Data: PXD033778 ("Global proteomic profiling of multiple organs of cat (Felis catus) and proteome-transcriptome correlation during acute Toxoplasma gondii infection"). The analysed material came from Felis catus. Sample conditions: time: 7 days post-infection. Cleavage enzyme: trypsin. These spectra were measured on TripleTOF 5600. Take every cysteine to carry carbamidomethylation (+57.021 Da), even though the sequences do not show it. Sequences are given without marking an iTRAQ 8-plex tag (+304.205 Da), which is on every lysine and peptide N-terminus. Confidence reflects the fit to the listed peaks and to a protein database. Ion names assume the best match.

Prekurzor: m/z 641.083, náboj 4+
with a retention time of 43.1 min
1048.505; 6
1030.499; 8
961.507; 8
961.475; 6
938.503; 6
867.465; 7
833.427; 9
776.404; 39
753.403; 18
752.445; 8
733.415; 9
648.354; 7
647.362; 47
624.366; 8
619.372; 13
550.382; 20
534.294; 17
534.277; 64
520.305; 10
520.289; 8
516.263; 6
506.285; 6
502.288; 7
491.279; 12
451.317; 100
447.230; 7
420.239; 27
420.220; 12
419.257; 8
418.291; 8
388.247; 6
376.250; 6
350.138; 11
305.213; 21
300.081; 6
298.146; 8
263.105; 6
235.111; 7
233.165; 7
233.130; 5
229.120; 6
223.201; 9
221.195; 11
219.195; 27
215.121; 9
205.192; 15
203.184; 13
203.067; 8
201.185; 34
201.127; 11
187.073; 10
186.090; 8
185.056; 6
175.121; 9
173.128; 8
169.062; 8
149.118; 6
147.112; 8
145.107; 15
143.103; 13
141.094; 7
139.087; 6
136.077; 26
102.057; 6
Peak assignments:
ion	m/z
SD-H2O internal	185.056
SD internal	203.067
tag ion	305.213
b1	420.239
y1	451.317
a2	506.285
b2-H2O	516.263
b2	534.277
y2	550.382
a3	619.372
b3	647.362
y4	752.445
b4	776.404
b5	833.427
y5	867.465
y6	938.503
b6	961.475
b7-H2O	1030.499
b7	1048.505
Peptide call: DNLEGQSLSDFLADSDVK 99%
Modified residues: only the fixed ones
Theoretical neutral mass: 2560.3118 Da
Share of listed intensity explained: 47%
From protein: AIG1-type G domain-containing protein (LOC123384081, A0ABI8AAK3)
Observed mass: 2560.303 Da